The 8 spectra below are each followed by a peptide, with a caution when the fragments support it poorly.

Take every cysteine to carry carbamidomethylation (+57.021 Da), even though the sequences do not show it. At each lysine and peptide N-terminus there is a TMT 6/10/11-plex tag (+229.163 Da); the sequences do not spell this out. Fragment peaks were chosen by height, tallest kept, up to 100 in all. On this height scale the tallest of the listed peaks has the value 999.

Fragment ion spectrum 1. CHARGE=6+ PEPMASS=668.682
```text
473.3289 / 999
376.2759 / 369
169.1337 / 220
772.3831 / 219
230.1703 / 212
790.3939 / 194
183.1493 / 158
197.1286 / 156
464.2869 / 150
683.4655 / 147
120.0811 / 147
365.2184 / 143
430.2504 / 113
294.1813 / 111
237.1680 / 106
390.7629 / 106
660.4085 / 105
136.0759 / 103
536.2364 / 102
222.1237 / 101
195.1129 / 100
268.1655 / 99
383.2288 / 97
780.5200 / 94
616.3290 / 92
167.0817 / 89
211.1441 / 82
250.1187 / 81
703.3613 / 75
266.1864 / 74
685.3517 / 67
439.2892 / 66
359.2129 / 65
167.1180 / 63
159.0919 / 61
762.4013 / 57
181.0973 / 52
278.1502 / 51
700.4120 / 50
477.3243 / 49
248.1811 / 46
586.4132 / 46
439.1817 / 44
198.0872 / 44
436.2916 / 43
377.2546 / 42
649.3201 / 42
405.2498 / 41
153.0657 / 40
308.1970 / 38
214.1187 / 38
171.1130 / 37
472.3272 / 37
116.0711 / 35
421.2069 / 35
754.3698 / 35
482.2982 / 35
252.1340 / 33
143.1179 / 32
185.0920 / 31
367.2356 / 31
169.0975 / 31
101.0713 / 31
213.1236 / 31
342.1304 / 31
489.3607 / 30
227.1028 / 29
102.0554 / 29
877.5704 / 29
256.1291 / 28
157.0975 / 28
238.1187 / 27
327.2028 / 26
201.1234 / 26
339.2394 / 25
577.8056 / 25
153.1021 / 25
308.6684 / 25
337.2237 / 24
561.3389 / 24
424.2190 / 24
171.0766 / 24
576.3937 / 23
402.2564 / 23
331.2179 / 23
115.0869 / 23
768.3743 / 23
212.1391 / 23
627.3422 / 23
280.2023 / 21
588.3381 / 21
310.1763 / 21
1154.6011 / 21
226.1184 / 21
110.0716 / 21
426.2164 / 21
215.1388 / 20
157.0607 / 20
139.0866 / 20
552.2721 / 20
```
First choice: unassigned

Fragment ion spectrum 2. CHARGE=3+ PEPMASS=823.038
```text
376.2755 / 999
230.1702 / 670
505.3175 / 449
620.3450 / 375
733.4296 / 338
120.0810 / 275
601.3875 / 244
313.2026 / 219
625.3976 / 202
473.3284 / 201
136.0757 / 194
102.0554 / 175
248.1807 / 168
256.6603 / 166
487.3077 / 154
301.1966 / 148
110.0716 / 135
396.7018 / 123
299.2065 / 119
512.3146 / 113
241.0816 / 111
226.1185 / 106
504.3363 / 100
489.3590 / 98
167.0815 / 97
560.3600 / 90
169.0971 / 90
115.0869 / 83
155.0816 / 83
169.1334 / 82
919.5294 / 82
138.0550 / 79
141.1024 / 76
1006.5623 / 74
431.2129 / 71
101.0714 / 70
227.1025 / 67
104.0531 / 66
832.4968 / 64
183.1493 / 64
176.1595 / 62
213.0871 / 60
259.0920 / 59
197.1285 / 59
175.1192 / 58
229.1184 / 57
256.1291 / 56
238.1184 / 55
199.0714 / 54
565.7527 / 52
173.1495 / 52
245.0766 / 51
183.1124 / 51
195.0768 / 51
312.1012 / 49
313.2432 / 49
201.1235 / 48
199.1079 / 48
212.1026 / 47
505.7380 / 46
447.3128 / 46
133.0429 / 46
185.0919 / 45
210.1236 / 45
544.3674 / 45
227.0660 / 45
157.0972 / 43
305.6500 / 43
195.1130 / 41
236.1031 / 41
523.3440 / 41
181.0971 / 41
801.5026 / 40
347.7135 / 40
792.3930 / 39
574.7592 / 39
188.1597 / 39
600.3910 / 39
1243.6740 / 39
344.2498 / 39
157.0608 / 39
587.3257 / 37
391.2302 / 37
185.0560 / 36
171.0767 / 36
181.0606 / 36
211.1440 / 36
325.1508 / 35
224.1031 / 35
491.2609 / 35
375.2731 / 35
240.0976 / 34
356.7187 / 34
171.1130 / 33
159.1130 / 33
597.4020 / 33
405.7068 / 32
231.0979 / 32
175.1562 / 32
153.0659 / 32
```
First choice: RGS[+79.9663]IS[+79.9663]SMS[+79.9663]SVSSVLDEK - doubtful or RGS[+79.9663]IS[+79.9663]SMSS[+79.9663]VSSVLDEK - doubtful or RGS[+79.9663]ISS[+79.9663]MS[+79.9663]SVSSVLDEK - doubtful or RGS[+79.9663]ISS[+79.9663]MSS[+79.9663]VSSVLDEK - doubtful
These differ only in where the modification sits.
Ions assigned (top candidate): y1 (376.28) | y2 (505.32) | y3 (620.35) | y4 (733.43) | y5 (832.50) | y6 (919.53) | y7 (1006.56) | b3²⁺ (305.65) | y2-H2O (487.31) | b3-H3PO4 (512.31) | b3-H3PO4²⁺ (256.66) | b4-H3PO4 (625.40) | b4-H3PO4²⁺ (313.20) | b5-H3PO4 (792.39) | b5-H3PO4²⁺ (396.70) | b7-H3PO4²⁺ (505.74) | imm E (102.06) | imm M (104.05) | cleaved tag (230.17)

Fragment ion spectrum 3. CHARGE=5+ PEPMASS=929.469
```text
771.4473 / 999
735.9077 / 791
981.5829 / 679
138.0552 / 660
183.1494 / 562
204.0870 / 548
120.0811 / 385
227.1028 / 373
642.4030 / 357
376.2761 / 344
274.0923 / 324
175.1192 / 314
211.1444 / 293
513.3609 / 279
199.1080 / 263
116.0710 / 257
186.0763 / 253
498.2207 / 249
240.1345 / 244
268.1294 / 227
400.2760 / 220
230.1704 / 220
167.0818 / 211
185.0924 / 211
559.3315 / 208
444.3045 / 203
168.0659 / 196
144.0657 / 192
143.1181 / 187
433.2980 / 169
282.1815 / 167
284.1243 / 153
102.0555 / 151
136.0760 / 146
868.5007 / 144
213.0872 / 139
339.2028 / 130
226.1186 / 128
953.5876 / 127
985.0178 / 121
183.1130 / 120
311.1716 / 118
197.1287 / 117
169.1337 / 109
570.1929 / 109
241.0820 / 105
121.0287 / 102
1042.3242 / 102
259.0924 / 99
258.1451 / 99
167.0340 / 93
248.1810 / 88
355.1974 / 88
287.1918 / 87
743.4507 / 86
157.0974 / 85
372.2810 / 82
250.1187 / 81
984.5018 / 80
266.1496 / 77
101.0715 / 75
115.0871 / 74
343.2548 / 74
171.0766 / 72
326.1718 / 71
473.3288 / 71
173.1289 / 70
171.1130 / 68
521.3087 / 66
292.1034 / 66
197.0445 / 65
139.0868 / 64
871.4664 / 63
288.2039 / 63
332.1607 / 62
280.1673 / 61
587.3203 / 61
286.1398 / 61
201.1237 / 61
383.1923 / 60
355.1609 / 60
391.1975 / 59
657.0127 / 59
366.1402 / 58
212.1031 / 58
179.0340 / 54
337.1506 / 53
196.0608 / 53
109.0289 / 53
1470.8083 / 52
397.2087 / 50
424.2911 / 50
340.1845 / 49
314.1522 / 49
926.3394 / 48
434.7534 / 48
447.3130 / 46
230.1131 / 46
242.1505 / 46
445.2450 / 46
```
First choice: not identified

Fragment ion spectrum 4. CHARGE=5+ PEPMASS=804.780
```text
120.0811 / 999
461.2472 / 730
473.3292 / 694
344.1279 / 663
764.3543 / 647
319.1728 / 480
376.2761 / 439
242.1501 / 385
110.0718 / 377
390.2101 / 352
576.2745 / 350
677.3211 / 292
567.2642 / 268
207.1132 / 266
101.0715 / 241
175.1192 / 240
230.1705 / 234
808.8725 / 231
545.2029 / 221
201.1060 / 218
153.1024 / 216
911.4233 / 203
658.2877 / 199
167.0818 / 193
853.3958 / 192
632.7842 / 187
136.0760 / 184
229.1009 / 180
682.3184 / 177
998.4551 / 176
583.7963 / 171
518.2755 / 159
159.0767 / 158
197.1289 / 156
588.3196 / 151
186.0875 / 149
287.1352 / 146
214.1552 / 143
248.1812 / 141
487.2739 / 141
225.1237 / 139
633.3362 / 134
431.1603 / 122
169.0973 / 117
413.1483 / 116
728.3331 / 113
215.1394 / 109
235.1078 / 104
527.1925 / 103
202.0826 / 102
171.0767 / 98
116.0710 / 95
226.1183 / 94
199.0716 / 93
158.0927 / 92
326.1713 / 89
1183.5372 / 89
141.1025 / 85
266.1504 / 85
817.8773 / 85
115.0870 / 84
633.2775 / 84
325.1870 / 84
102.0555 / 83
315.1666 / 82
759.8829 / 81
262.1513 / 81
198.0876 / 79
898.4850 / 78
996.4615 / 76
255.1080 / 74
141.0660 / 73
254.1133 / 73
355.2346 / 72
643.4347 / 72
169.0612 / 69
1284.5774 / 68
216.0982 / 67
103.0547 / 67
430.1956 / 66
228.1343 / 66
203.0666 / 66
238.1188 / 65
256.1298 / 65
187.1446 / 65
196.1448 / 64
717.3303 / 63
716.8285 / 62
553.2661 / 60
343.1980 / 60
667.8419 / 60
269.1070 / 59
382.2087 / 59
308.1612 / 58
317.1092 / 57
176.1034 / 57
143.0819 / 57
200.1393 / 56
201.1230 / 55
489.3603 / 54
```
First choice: unidentified

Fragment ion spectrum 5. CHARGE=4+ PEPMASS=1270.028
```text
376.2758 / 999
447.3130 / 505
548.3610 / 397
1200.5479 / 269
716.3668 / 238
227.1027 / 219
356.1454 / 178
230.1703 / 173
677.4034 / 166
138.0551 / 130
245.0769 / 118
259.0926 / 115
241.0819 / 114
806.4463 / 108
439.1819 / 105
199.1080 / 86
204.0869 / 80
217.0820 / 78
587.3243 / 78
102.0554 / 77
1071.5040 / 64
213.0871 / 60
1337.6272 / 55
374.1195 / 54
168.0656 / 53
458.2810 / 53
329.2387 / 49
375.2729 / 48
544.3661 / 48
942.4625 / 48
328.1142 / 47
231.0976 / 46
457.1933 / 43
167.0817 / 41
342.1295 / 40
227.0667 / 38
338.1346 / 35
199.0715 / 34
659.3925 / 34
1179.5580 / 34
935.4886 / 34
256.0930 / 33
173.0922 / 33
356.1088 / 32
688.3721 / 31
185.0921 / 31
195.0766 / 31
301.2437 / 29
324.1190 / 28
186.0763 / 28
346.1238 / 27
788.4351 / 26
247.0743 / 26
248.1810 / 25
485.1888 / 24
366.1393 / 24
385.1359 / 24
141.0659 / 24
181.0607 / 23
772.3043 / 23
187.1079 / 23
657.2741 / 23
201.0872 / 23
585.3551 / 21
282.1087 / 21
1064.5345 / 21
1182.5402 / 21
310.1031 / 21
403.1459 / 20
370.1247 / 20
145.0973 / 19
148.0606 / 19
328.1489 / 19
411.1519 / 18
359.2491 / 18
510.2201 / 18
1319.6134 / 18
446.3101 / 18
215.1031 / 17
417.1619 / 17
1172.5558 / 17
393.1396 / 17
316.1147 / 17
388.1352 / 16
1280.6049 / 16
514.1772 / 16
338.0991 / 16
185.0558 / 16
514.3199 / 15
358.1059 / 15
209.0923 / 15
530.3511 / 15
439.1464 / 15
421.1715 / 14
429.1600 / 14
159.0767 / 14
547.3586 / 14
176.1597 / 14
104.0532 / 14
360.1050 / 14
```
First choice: no confident match

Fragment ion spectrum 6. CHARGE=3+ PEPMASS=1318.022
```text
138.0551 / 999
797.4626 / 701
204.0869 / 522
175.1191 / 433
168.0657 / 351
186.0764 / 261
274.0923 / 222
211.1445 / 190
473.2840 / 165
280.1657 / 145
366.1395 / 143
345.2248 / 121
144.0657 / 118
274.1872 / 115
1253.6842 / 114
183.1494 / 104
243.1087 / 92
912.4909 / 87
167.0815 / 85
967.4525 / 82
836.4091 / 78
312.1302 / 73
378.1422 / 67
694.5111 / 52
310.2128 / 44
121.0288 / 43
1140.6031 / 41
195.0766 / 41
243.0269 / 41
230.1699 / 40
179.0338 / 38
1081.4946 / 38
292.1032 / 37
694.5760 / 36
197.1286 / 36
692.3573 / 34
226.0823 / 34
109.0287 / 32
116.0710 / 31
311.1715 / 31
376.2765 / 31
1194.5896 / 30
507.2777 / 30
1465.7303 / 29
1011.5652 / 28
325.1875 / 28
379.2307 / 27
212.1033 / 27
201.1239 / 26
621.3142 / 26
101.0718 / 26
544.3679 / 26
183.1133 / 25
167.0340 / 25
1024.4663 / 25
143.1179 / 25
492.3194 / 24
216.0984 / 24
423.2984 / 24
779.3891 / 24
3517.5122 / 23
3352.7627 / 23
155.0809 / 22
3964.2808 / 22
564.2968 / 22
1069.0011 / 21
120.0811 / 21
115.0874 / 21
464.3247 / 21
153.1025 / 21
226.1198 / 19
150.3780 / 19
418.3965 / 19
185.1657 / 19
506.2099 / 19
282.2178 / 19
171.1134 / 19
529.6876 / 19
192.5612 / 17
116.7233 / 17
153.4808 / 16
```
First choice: unidentified

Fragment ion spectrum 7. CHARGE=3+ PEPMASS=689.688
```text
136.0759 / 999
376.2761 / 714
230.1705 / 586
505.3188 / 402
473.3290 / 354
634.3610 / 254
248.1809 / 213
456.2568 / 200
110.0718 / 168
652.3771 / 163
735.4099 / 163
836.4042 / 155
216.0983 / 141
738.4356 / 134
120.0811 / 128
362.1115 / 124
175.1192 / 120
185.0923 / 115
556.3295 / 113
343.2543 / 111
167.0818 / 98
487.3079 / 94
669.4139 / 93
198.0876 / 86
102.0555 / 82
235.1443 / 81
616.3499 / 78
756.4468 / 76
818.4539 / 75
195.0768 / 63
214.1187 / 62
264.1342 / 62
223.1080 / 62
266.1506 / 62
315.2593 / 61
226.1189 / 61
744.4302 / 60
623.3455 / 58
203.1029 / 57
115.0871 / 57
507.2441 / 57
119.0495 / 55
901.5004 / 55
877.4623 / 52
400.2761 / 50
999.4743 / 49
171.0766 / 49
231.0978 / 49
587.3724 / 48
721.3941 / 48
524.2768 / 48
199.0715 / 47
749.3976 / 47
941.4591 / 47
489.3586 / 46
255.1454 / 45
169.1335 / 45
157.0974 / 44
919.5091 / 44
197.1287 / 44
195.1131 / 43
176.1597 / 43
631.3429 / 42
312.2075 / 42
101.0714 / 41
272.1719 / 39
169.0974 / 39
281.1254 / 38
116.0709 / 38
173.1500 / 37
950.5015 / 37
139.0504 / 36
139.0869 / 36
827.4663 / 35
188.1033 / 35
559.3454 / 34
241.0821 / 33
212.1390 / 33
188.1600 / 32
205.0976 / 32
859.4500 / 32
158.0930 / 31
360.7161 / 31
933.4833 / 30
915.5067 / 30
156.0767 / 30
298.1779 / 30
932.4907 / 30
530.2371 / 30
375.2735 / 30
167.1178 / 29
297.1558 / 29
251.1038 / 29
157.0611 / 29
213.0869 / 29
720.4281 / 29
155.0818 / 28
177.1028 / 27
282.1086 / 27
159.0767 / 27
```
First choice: no peptide assigned

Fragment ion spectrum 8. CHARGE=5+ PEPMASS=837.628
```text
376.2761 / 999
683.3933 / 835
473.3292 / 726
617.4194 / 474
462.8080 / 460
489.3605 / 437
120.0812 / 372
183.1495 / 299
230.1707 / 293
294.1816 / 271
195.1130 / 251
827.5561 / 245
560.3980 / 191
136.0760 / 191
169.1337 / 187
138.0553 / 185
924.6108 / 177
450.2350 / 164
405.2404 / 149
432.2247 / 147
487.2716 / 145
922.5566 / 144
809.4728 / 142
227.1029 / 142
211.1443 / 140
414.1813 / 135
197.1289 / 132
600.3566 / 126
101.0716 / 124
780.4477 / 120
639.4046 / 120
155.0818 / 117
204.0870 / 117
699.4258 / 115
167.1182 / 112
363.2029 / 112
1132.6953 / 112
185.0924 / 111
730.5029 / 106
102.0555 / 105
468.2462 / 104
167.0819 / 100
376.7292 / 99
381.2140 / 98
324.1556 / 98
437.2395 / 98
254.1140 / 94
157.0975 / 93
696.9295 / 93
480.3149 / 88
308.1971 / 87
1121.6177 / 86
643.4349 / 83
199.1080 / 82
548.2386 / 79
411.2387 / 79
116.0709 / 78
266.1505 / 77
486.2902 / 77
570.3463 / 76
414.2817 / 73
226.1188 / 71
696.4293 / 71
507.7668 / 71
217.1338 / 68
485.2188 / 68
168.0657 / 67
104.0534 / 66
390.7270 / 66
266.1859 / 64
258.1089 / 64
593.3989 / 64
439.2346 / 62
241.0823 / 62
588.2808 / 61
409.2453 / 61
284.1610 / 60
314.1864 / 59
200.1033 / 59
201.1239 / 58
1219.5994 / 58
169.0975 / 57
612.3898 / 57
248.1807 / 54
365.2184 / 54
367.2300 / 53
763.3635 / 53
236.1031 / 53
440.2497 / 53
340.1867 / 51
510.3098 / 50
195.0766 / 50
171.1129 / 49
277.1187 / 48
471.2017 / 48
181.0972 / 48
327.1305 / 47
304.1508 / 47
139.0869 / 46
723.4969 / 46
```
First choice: unknown

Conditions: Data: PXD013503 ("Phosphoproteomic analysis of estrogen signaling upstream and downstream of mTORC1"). The analysed material came from Homo sapiens. The instrument in this experiment was Q Exactive.